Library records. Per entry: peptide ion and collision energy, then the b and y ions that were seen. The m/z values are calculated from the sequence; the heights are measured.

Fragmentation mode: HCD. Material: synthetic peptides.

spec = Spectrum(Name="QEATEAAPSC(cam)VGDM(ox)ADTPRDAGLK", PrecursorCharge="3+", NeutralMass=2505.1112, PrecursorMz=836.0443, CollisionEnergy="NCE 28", ms2={903.411: (100, "y17++"), 938.930: (38, "y18++"), 974.449: (29, "y19++"), 258.108: (21, "b2+"), 1089.494: (17, "y21++"), 1038.970: (15, "y20++"), 1125.012: (15, "y22++"), 329.146: (13, "b3+"), 857.484: (12, "y8+"), 388.255: (8, "y4+"), 854.885: (7, "y16++"), 681.820: (5, "y13++"), 1362.632: (5, "y13+"), 811.369: (4, "y15++"), 429.246: (4, "y8++"), 559.236: (4, "b5+"), 701.310: (3, "b7+"), 147.113: (3, "y1+"), 630.273: (3, "b6+")})

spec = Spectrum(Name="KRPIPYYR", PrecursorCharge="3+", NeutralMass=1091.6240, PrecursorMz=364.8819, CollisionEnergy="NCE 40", ms2={175.119: (100, "y1+"), 598.298: (55, "y4+"), 501.246: (50, "y3+"), 338.182: (44, "y2+"), 495.340: (18, "b4+"), 285.203: (9, "b2+")})

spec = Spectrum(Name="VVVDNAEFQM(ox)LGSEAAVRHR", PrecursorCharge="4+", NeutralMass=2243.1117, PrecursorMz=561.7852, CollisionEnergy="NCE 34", ms2={491.762: (100, "y9++"), 548.305: (74, "y10++"), 621.822: (49, "y11++"), 175.119: (39, "y1+"), 199.144: (38, "b2+"), 759.386: (23, "y13++"), 685.852: (17, "y12++"), 823.907: (14, "y14++"), 463.252: (11, "y8++"), 355.214: (9, "y6++"), 598.320: (8, "b6+"), 312.178: (7, "y2+"), 859.426: (7, "y15++"), 973.961: (6, "y17++"), 527.282: (6, "b5+"), 916.447: (4, "y16++"), 298.213: (3, "b3+"), 419.736: (3, "y7++"), 413.239: (2, "b4+"), 506.593: (2, "y13+++"), 1002.489: (2, "b9+"), 319.696: (2, "y5++"), 457.570: (2, "y12+++")})

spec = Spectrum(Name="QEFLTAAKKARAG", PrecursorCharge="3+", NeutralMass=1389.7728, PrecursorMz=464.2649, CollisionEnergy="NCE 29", ms2={437.267: (100, "y9++"), 493.809: (66, "y10++"), 567.343: (62, "y11++"), 502.310: (29, "y5+"), 386.743: (23, "y8++"), 374.215: (15, "y4+"), 351.224: (11, "y7++"), 631.864: (11, "y12++"), 630.405: (11, "y6+"), 701.442: (8, "y7+"), 315.706: (7, "y6++"), 772.479: (5, "y8+"), 873.526: (5, "y9+"), 258.108: (4, "b2+"), 622.859: (4, "b11++"), 251.658: (3, "y5++"), 303.178: (1, "y3+"), 405.177: (1, "b3+"), 147.076: (1, "y2+"), 986.611: (1, "y10+"), 658.378: (1, "b12++"), 690.346: (1, "b6+")})